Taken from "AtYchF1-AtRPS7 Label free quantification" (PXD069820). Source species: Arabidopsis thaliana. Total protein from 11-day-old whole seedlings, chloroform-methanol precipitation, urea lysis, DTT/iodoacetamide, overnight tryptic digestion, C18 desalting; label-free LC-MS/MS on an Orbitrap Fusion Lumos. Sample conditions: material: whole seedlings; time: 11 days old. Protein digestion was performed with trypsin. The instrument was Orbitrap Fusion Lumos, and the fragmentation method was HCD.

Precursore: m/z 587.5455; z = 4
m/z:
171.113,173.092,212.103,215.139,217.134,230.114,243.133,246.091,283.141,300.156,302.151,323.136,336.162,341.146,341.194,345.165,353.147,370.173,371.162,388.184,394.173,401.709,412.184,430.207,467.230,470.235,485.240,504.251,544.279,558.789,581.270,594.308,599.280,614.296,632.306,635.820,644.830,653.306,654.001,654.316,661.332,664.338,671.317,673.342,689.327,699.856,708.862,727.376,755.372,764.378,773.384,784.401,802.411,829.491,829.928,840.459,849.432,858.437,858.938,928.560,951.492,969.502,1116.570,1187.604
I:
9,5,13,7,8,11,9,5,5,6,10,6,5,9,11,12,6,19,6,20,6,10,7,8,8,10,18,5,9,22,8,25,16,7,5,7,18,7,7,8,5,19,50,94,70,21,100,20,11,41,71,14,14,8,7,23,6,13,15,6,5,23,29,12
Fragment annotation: 341.194 (y3); 470.235 (y4); 599.280 (y5); 727.376 (y6); 243.133 (y6^3); 840.459 (y7); 969.502 (y8); 1116.570 (y9); 558.789 (y9^2); 1187.604 (y10); 594.308 (y10^2); 644.830 (y11^2); 673.342 (y12^2); 708.862 (y13^2); 773.384 (y14^2); 829.928 (y15^2); 858.437 (y16^2); 654.001 (y18^3); 230.114 (b2); 388.184 (b4); 485.240 (b5); 632.306 (b6); 689.327 (b7); 802.411 (b8); 581.270 (y5-18); 951.492 (y8-18); 664.338 (y12-18^2); 699.856 (y13-18^2); 764.378 (y14-18^2); 849.432 (y16-18^2); 212.103 (b2-18); 370.173 (b4-18); 467.230 (b5-18); 614.296 (b6-18); 671.317 (b7-18); 784.401 (b8-18); 661.332 (a7); 171.113 (GL internal); 173.092 (TA internal); 300.156 (GLE internal); 302.151 (PFG internal); 544.279 (PFGLE internal); 858.938 (y16^2 13C)
Peptide call: QTSAPFGLEAGTAFELKEEGHK - near certain, 99%
Mods: none
Formula: C104H159N27O35
Mass error: +1.6 ppm
Bonds covered: 17 of 21
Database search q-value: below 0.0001
Species: Arabidopsis thaliana